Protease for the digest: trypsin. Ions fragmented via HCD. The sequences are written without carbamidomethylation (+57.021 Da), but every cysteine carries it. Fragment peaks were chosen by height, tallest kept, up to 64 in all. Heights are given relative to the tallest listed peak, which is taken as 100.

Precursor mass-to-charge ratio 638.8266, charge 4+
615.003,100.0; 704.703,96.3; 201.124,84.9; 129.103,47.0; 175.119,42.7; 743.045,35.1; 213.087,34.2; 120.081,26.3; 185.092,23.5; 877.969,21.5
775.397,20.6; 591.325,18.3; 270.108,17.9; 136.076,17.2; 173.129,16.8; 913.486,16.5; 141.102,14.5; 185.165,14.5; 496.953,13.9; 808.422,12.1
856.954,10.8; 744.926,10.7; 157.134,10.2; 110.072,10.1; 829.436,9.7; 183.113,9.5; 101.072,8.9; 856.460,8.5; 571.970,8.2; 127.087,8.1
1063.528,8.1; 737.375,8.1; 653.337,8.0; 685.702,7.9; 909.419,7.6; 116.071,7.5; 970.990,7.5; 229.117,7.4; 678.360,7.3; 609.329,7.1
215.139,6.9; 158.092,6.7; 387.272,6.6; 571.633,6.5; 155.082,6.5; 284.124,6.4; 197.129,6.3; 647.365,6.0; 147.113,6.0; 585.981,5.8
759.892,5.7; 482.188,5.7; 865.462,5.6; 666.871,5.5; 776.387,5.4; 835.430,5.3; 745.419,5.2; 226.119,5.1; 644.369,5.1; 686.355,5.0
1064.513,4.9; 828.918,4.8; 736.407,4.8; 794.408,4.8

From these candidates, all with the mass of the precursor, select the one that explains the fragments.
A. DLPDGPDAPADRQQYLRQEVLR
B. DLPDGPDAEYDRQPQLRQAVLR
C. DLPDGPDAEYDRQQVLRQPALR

A
Ion types: b and y; matched: 14 for A, 10 for B and 9 for C.

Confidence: very high
Identified fragments: 615.003 (y(15)³⁺); 704.703 (y(18)³⁺); 201.124 (a(2)); 175.119 (y(1)); 743.045 (y(19)³⁺); 213.087 (PD internal); 185.092 (PD-CO internal); 877.969 (y(14)-NH3²⁺); 775.397 (y(20)³⁺); 591.325 (y(14)³⁺); 270.108 (PDG internal); 136.076 (Y immonium); 913.486 (y(15)-NH3²⁺); 496.953 (y(11)³⁺); 744.926 (y(11)²⁺); 829.436 (y(13)-NH3²⁺); 101.072 (Q immonium); 127.087 (GP-CO internal); 653.337 (y(16)³⁺); 685.702 (y(17)³⁺); 970.990 (y(16)-NH3²⁺); 229.117 (b(2)); 158.092 (y(1)-NH3); 387.272 (y(3)); 155.082 (GP internal); 284.124 (PDA internal); 482.188 (PDGPD internal); 666.871 (y(10)²⁺); 644.369 (y(5)); 736.407 (y(11)-NH3²⁺)